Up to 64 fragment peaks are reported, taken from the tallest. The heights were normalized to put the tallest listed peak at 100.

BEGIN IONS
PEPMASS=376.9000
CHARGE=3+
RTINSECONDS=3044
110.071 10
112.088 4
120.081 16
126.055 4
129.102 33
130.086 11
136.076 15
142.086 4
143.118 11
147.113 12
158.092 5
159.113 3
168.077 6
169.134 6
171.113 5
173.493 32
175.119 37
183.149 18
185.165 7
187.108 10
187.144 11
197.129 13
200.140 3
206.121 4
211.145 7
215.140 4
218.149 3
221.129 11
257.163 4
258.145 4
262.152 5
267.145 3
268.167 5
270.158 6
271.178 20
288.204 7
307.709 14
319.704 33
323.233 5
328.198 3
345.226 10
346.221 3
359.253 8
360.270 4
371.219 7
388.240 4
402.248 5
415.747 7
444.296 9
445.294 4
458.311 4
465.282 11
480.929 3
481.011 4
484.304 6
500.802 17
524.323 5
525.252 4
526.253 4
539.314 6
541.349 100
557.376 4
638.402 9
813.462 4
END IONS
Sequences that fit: {"KAVTDLLGRR": "99%"}
Modifications: none | Explained intensity: 18% | Bonds covered: 6 of 9 | Species: Homo sapiens | Neutral mass: 1127.678 Da | Residues whose order the peaks leave open: T4-D5, G8-R9
Peak labels: y1 = 175.119; y3 = 388.240; y5(2+) = 307.709; y7(2+) = 415.747; y8(2+) = 465.282; y9(2+) = 500.802; b2 = 200.140; b5(2+) = 258.145; y1-17 = 158.092; y4-17 = 484.304; y7-17 = 813.462; imm(R-17) = 112.088

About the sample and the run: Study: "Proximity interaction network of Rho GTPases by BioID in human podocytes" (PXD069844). organism=Homo sapiens. Recorded for this sample: material: immortalized podocytes, streptavidin pulldown; treatment: BioID bait Cdc42; genotype: wild type. Digest: trypsin. Analysis was carried out on Orbitrap Fusion.